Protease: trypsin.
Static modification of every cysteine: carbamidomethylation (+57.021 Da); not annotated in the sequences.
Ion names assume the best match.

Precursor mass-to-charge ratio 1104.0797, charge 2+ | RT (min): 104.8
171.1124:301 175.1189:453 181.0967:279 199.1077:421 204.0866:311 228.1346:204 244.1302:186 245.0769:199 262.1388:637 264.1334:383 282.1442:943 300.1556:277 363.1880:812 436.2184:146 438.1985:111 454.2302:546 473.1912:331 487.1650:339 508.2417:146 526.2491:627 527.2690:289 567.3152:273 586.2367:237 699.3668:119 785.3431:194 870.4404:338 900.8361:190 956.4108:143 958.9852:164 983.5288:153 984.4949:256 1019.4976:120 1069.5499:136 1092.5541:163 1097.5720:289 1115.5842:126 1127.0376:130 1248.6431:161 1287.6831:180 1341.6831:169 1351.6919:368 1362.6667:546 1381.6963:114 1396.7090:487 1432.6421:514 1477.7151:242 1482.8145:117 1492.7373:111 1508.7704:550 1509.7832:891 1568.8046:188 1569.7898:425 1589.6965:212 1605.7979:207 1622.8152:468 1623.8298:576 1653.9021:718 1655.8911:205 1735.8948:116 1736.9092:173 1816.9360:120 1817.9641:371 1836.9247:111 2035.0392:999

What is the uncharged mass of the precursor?
Subtract 1.00728 from the m/z and multiply the result by 2: 2206.145 Da.

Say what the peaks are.
262.1388 [y2 +DK], 363.1880 [y3 +T], 526.2491 [y4 +Y], 1092.5541 [y9], 1248.6431 [y10 +R], 1508.7704 [y12 +PY], 1622.8152 [y13 +N], 1735.8948 [y14 +I], 1836.9247 [y15 +T], 2035.0392 [y17 +PT], 699.3668 [b7], 1115.5842 [b10 +PYR], 1341.6831 [b12 +PE], 1568.8046 [b14 +LN], 244.1302 [y2-H2O], 508.2417 [y4-H2O], 1605.7979 [y13-NH3], 454.2302 [b5-H2O], 567.3152 [b6-H2O], 1097.5720 [b10-H2O], 282.1442 [TPT-H2O internal], 300.1556 [TPT internal], 1509.7832 [y12 isotope], 1623.8298 [y13 isotope], 1736.9092 [y14 isotope]

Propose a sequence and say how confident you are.
ATPTTINPYRPELNIYTDK [fairly high, 90%]

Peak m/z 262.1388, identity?
That's y2 at m/z 262.1388, in other words the last 2 residues (DK), charge 1+.

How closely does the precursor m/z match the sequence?
Calculated m/z: 1104.0708; error: +8.1 ppm.

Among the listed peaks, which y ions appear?
y2, y3, y4, y9, y10, y12, y13, y14, y15 and y17.